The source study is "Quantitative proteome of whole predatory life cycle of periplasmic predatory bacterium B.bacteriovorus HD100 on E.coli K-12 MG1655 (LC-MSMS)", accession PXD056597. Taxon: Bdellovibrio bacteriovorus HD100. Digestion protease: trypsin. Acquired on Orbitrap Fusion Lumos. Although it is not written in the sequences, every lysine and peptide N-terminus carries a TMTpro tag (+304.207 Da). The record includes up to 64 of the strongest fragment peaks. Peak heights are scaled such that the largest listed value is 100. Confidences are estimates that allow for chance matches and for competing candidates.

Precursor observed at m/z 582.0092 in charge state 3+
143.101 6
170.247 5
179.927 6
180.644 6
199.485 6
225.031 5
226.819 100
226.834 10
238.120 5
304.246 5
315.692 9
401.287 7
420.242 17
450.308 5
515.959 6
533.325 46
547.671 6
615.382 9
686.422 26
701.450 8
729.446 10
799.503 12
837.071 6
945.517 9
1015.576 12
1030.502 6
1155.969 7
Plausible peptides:
1. DIPVSEIAVDLIR [secure, 99%]
PTMs: only the fixed ones | Precursor mass error: -2.6 ppm | Explained intensity: 44% | Protein match: protein-secreting ATPase (Bd1596, Q6MMN0) | Location: 66-78 | Species: Bdellovibrio bacteriovorus | Precursor neutral mass: 1743.006 Da | Residues whose order the peaks leave open: P3-V4, S5-E6, V9-D10, L11-R13
Peak assignments: 401.287 -> y3, 420.242 -> b1, 533.325 -> b2, 615.382 -> y5, 686.422 -> y6, 701.450 -> a4, 729.446 -> b4, 799.503 -> y7, 945.517 -> b6, 1015.576 -> y9